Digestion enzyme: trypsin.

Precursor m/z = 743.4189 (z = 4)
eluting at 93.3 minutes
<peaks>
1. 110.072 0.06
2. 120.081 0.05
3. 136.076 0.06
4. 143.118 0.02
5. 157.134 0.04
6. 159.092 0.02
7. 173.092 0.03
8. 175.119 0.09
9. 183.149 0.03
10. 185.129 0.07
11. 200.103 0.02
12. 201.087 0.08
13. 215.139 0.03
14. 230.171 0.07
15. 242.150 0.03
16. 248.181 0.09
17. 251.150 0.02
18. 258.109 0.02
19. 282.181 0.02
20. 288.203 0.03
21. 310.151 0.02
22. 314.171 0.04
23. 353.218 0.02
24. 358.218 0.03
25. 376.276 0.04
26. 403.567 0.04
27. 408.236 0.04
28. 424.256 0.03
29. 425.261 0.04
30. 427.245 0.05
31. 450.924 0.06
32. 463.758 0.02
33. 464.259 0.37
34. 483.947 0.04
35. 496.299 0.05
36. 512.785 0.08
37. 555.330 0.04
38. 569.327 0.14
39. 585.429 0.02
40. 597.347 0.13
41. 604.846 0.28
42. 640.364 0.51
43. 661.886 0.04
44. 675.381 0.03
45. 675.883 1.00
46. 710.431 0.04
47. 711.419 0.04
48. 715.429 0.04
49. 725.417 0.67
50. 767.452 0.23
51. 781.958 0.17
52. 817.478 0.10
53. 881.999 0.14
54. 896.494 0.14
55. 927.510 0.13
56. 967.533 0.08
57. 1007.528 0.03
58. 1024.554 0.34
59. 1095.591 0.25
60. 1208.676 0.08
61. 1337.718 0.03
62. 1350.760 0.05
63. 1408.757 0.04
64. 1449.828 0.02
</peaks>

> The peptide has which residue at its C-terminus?
R (arginine).

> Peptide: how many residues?
A total of 27 residues.

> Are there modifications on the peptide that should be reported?
Yes. On the peptide: a TMT 6/10/11-plex tag on the N-terminus.

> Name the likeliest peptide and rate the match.
(tmt)-RTVEPDPIAAAVLAELAGAEGITAHLR (prob. 99%)

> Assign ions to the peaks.
b11 2+ 675.883
b12 2+ 725.417
b10 2+ 640.364
b6 2+ 464.259
b7 1024.554
b9 2+ 604.846
y11 1095.591
y7 767.452
b13 2+ 781.958
y8 896.494
b8 2+ 569.327
b15 2+ 881.999
y5 597.347
b6 927.510
b14 2+ 817.478
y1 175.119
b7 2+ 512.785
internal AE 201.087
y9 967.533
b9 1208.676
internal IA 185.129
cleaved tag 230.171
immonium H 110.072
y4 496.299
b11 1350.760
y12 3+ 403.567
y6 710.431
y3-NH3 408.236
b4 715.429
y3 425.261
internal LAE 314.171
internal IA-CO 157.134
y14 1408.757
y13 1337.718
internal PIAAA 424.256
internal AAV 242.150
y2 288.203
b4 2+ 358.218
b7-NH3 1007.528
internal TA 173.092
internal IT 215.139
internal PIA 282.181
internal GAE 258.109
internal PIAA 353.218
internal HL 251.150
internal AGA 200.103
b12 1449.828
internal TAH 310.151

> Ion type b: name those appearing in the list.
b4, b6, b7, b8, b9, b10, b11, b12, b13, b14 and b15.

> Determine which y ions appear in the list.
y1, y2, y3, y4, y5, y6, y7, y8, y9, y11, y12, y13 and y14.

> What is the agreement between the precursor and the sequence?
The m/z calculates to 743.4198, so the error is -1.2 ppm.

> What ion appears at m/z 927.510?
m/z 927.510 is due to b6, that is, the first 6 residues (RTVEPD), charge 1+.